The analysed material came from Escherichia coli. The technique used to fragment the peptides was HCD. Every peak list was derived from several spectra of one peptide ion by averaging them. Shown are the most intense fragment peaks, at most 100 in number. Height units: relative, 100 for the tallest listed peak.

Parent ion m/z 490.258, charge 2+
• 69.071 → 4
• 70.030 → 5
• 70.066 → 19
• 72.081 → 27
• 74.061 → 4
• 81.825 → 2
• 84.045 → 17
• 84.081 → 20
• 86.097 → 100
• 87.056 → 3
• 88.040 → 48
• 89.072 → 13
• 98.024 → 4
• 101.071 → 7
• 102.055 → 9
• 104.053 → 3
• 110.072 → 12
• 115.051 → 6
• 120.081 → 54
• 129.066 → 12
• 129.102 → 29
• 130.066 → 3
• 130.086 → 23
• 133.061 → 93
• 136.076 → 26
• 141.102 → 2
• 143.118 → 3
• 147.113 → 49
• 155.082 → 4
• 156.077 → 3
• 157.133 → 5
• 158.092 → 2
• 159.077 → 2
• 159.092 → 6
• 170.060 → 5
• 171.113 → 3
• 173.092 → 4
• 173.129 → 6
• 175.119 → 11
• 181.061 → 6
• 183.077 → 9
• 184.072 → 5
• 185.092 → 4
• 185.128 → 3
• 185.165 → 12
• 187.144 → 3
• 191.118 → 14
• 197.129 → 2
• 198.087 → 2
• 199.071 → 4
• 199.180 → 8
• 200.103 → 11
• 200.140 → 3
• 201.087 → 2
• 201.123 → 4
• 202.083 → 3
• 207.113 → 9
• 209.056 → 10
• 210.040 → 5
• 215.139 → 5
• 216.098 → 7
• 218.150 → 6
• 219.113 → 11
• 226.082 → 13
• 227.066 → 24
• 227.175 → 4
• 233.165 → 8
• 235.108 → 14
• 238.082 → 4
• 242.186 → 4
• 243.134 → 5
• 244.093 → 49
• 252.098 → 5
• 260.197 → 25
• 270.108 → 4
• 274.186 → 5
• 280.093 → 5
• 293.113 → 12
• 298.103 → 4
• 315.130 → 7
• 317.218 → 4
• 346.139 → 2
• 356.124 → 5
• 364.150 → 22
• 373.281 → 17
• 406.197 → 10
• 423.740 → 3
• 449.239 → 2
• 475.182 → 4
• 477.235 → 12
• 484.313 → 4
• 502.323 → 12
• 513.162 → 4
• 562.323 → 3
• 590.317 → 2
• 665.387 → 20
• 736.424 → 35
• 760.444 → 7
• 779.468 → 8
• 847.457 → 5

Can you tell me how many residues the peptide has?
Its length is 8 residues.

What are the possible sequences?
DQAYELLK
Chance of being right: 99%

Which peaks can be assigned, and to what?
{"147.113": "y1", "260.197": "y2", "373.281": "y3", "502.323": "y4", "665.387": "y5", "736.424": "y6", "244.093": "b2", "315.130": "b3", "129.102": "y1-H2O", "130.086": "y1-NH3", "242.186": "y2-H2O", "484.313": "y4-H2O", "847.457": "y7-NH3", "423.740": "y7-H2O++", "226.082": "b2-H2O", "227.066": "b2-NH3", "298.103": "b3-NH3", "88.040": "a1", "216.098": "a2", "199.180": "int. LL-CO", "200.103": "int. QA", "207.113": "int. AY-CO", "215.139": "int. EL-CO", "227.175": "int. LL", "235.108": "int. AY", "243.134": "int. EL", "293.113": "int. YE", "346.139": "int. AYE-H2O", "364.150": "int. AYE", "406.197": "int. YEL", "477.235": "int. AYEL", "84.045": "Imm-E-H2O", "84.081": "Imm-K-NH3", "86.097": "Imm-L/I", "101.071": "Imm-Q", "102.055": "Imm-E", "136.076": "Imm-Y"}

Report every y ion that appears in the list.
y1, y2, y3, y4, y5 and y6.